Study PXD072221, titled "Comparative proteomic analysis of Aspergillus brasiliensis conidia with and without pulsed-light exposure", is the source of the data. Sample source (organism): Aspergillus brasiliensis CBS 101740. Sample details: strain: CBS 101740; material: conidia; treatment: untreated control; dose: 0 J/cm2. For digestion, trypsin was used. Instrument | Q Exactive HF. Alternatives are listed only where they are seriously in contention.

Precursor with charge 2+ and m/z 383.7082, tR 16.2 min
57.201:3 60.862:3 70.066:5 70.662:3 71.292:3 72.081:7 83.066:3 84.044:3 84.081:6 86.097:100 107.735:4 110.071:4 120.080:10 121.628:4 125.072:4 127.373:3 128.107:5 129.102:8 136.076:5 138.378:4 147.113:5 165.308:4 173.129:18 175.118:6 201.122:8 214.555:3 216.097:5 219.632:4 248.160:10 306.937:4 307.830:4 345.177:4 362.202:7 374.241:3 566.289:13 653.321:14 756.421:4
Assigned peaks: 147.11 y1, 248.16 y2, 362.20 y3, 566.29 y5, 653.32 y6, 201.12 b2, 129.10 y1-H2O, 345.18 y3-NH3, 173.13 a2, 216.10 int(NT), 84.08 K-NH3 immonium, 86.10 L/I immonium, 120.08 F immonium
Peptide: LSGFNTK, probability 95%
Molecular formula: C34H55N9O11; Theoretical neutral mass: 765.4021 Da; Mass error: -0.3 ppm; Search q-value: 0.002; Protein match: DUF7029 domain-containing protein (ASPBRDRAFT_211903, A0A1L9U2F7); Location: 465-471; Taxon: Aspergillus brasiliensis; Neutral mass: 765.402 Da